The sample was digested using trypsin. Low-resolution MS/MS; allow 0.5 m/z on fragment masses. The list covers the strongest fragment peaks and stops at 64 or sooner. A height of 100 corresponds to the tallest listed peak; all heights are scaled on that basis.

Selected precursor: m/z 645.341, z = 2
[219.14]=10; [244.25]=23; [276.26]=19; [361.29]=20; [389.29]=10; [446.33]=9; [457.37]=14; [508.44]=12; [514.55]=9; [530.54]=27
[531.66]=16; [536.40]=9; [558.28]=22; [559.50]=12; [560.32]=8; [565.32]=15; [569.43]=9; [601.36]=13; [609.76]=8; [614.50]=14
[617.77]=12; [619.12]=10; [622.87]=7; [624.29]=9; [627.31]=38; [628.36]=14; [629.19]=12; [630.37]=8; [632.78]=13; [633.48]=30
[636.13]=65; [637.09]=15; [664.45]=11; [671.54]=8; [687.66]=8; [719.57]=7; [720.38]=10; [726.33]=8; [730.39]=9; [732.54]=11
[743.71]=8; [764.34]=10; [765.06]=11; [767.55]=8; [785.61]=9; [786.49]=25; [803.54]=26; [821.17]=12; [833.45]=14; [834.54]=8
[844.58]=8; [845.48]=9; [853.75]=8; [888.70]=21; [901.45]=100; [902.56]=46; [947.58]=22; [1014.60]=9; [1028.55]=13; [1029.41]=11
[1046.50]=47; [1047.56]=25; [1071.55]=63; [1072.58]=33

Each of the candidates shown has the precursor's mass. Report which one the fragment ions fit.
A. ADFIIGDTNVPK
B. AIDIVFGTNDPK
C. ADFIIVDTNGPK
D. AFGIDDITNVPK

Option D. Matching b and y ions: 11 for A, 4 for B, 5 for C and 18 for D.

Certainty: confident, 99%
Identified fragments: 219.14 b2 | 244.25 y2 | 276.26 b3 | 361.29 a4 | 389.29 b4 | 457.37 y4 | 536.40 y10^2 | 558.28 y5 | 636.13 prec-H2O^2 | 671.54 y6 | 732.54 b7 | 786.49 y7 | 833.45 b8 | 834.54 b8+i | 901.45 y8 | 902.56 y8+i | 947.58 b9 | 1014.60 y9 | 1028.55 b10-H2O | 1046.50 b10 | 1047.56 b10+i | 1071.55 y10 | 1072.58 y10+i